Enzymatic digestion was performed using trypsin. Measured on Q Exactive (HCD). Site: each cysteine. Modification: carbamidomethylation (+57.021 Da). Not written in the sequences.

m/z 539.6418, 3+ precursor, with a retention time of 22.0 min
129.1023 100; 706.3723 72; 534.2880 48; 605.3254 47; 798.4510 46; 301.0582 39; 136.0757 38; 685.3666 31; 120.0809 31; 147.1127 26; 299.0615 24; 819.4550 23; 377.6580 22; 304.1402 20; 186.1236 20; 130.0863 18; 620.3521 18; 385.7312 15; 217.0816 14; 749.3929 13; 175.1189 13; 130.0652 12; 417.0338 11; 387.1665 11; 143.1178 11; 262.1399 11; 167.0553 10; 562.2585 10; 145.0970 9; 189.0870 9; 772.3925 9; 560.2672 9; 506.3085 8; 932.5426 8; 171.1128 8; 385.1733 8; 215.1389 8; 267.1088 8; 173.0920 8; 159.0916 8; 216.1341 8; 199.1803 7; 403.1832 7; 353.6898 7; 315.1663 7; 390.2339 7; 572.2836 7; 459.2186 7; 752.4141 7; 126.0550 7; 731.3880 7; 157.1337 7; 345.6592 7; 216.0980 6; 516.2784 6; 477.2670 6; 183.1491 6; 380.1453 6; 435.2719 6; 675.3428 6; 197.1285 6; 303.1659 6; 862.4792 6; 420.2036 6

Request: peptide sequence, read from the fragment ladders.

The neutral mass calculated from the precursor m/z 539.6418 and charge 3+ is 1615.904 Da.

Stepping through the y ions from the C-terminus, beginning from water plus a proton (19.018):
y1 147.1127: +128.0949 = K
y2 262.1399: +115.0272 = D
y3 390.2339: +128.0940 = K
y4 477.2670: +87.0331 = S
y5 534.2880: +57.0210 = G
y6 605.3254: +71.0374 = A
y7 706.3723: +101.0469 = T
y8 819.4550: +113.0827 = L/I
y9 932.5426: +113.0876 = L/I
Last y ion to MH+: 684.37 = a stretch that the mass alone does not identify

Reading the b ions from the N-terminus, with a proton (1.007) as the start:
b2 171.1128: +170.1055 = possibly A + V, or G + L/I (order not shown)
b? 685.3666: +514.2538 = a stretch that the mass alone does not identify
b? 798.4510: +113.0844 = L/I

These steps get as far as <170.1055><514.2538>LLTAGSKDK, leaving the gaps open. L is written for L/I.

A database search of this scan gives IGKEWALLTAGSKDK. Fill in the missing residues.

170.1055: IG, 170.106 by calculation
514.2538: KEWA, 514.254 by calculation
Calculated mass 1615.893 Da; observed 1615.904 Da.

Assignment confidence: 0.99
Peak identities:
147.1127  y1
262.1399  y2
390.2339  y3
477.2670  y4
534.2880  y5
605.3254  y6
303.1659  y6 2+
706.3723  y7
353.6898  y7 2+
819.4550  y8
932.5426  y9
752.4141  y14 2+
171.1128  b2
685.3666  b6
798.4510  b7
129.1023  y1-H2O
130.0863  y1-NH3
516.2784  y5-H2O
143.1178  a2
216.0980  int(AGS)
315.1663  int(GKE)
387.1665  int(EWA)
159.0916  immonium W
Looks chimeric with: HQHFGM(ox)IENAFIR (3+), giving y1 175.1189, b3 403.1832, y3 435.2719, y4 506.3085, y5 620.3521, y6 749.3929, y7 862.4792